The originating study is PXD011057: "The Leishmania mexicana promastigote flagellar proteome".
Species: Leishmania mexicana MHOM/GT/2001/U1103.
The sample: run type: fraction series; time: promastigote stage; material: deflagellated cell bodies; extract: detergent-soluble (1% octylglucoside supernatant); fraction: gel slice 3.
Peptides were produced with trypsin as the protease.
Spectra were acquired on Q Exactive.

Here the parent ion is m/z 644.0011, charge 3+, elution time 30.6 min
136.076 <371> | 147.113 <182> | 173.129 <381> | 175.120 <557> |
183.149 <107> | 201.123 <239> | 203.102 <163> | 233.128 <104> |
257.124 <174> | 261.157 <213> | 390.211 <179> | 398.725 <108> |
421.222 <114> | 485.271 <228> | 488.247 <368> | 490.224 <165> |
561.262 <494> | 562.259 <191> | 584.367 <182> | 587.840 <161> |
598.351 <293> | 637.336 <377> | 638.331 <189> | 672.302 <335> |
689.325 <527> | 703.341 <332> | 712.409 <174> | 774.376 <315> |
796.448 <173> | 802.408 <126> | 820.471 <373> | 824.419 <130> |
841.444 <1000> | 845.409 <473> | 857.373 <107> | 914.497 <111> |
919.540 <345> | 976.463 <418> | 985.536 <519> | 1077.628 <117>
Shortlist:
  KQEVLNELSSLQADNNK, probability 99%
Modifications: none | Elemental formula: C80H136N24O31 | Mass error: +0.6 ppm | Intensity explained: 47% | Stretches of unproven order: K1-V4, D14-N15
Annotation:
136.076 <371> unassigned | 147.113 <182> y1 | 173.129 <381> int. LS-28 | 175.120 <557> unassigned |
183.149 <107> unassigned | 201.123 <239> int. LS | 203.102 <163> unassigned | 233.128 <104> unassigned |
257.124 <174> unassigned | 261.157 <213> y2 | 390.211 <179> unassigned | 398.725 <108> unassigned |
421.222 <114> b7^2 | 485.271 <228> b4 | 488.247 <368> unassigned | 490.224 <165> y4 |
561.262 <494> y5 | 562.259 <191> unassigned | 584.367 <182> unassigned | 587.840 <161> unassigned |
598.351 <293> b5 | 637.336 <377> unassigned | 638.331 <189> prec-17^3 | 672.302 <335> y6-17 |
689.325 <527> y6 | 703.341 <332> unassigned | 712.409 <174> b6 | 774.376 <315> unassigned |
796.448 <173> unassigned | 802.408 <126> y7 | 820.471 <373> unassigned | 824.419 <130> b7-17 |
841.444 <1000> b7 | 845.409 <473> unassigned | 857.373 <107> unassigned | 914.497 <111> unassigned |
919.540 <345> unassigned | 976.463 <418> y9 | 985.536 <519> unassigned | 1077.628 <117> unassigned